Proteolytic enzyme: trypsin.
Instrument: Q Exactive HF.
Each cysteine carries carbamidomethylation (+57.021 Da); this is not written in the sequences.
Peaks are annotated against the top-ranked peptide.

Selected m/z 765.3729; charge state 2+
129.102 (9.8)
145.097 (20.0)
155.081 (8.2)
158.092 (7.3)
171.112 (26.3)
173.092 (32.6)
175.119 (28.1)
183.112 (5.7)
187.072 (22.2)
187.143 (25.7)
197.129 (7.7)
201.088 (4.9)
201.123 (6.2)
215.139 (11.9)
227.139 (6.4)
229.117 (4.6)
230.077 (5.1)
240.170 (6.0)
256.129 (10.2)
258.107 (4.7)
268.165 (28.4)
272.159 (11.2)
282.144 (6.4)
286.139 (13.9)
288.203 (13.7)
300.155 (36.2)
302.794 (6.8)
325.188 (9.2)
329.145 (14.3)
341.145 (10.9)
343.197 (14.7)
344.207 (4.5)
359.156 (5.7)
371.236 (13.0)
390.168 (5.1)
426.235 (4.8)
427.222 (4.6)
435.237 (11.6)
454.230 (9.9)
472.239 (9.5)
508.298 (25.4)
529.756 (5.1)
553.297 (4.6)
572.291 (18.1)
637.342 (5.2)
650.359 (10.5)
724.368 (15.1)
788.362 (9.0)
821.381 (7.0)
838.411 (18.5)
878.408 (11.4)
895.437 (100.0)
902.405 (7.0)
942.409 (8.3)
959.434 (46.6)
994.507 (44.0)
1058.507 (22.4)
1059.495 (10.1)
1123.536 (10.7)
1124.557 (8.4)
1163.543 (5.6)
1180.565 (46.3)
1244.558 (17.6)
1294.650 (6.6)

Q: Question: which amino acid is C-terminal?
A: R (arginine).

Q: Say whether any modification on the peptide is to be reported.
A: Yes - oxidation on M12.

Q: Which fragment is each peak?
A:
m/z 145.097: a2
m/z 155.081: b2-H2O
m/z 158.092: y1-NH3
m/z 173.092: b2
m/z 175.119: y1
m/z 268.165: b3-H2O
m/z 272.159: internal-TIG
m/z 282.144: internal-IGE-H2O
m/z 286.139: internal-GEV
m/z 288.203: y2
m/z 300.155: internal-IGE
m/z 325.188: b4-H2O
m/z 343.197: b4
m/z 371.236: y3-CH4SO
m/z 435.237: y3
m/z 454.230: b5-H2O
m/z 472.239: b5
m/z 508.298: y4-CH4SO
m/z 529.756: y9++
m/z 553.297: b6-H2O
m/z 572.291: y4
m/z 637.342: y5-CH4SO
m/z 724.368: b8-H2O
m/z 788.362: y6
m/z 838.411: y7-CH4SO
m/z 895.437: y8-CH4SO
m/z 902.405: y7
m/z 942.409: y8-NH3
m/z 959.434: y8
m/z 994.507: y9-CH4SO
m/z 1058.507: y9
m/z 1180.565: y11-CH4SO
m/z 1244.558: y11

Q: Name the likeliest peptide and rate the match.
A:
1. ATIGEVGNSEHM[Oxidation]LR 0.99

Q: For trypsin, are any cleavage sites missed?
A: No.

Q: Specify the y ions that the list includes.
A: y1, y2, y3, y4, y6, y7, y8, y9 and y11.